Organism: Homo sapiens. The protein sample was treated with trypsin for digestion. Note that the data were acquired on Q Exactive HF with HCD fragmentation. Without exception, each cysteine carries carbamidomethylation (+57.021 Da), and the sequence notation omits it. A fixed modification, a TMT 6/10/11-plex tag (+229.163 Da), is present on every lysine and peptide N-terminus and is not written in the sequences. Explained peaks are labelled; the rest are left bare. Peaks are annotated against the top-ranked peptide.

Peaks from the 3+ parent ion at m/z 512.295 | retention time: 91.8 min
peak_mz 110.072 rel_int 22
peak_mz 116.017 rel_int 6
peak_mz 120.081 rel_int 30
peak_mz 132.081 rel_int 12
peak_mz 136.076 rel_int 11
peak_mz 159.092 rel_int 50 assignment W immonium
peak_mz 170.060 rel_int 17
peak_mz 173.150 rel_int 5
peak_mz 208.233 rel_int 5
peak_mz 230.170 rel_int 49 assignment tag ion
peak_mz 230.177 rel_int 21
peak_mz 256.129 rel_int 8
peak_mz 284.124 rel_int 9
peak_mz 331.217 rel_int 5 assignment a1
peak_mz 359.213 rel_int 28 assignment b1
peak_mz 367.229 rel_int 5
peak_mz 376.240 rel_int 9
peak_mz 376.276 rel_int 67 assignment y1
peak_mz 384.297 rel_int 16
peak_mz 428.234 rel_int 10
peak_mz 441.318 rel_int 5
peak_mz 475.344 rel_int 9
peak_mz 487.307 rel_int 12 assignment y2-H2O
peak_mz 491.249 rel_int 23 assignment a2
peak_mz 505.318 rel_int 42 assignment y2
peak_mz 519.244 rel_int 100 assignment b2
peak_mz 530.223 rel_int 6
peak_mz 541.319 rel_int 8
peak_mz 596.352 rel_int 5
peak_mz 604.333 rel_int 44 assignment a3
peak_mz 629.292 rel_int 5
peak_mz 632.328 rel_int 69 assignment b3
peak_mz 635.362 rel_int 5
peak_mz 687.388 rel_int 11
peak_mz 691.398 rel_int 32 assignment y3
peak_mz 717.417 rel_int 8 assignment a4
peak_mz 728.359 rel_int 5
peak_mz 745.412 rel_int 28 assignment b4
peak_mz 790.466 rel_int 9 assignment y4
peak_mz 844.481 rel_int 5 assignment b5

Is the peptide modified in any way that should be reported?
No.

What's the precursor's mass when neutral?
1533.863 Da, obtained as 3 × (m/z − 1.00728).

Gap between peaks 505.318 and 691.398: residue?
Delta = 186.080; match: tryptophan (W) (residue mass 186.079).

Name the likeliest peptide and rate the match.
ECIIVWEK
Assignment confidence: 99%

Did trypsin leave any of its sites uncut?
No missed sites.

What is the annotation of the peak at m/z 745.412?
It is b4 at m/z 745.412: the first 4 residues (ECII), charge 1+.